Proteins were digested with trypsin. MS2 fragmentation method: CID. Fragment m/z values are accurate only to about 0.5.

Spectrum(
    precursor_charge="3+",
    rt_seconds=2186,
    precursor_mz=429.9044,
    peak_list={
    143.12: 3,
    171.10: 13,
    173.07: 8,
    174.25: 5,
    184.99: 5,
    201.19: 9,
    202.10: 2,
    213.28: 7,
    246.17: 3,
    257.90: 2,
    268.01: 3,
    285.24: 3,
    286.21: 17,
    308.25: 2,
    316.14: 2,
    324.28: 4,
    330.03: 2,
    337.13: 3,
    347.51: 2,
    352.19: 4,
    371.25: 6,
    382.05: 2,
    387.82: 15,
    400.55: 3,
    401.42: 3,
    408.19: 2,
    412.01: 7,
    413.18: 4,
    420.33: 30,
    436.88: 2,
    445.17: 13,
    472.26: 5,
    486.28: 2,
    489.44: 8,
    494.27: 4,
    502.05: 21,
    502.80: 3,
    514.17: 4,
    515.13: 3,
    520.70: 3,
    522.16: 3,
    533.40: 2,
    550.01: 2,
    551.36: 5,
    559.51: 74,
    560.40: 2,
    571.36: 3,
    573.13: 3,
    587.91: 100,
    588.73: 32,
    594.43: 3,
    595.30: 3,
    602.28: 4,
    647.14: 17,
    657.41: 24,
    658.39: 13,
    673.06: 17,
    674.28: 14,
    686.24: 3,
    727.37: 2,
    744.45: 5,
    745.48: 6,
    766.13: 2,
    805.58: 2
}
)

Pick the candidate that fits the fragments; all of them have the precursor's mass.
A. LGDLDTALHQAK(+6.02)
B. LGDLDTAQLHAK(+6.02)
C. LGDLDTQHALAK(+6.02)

Which one? A, LGDLDTALHQAK(+6.02). Series b and y, matched ions: 14 for A, 12 for B and 11 for C.

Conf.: 0.99
Marked peaks:
352.19  y3 +QAK(+6.02)
489.44  y4 +H
602.28  y5 +L
387.82  y7(2+) +TA
445.17  y8(2+) +D
502.05  y9(2+) +L
559.51  y10(2+) +D
587.91  y11(2+) +G
171.10  b2 +LG
286.21  b3 +D
514.17  b5 +LD
686.24  b7 +TA
143.12  a2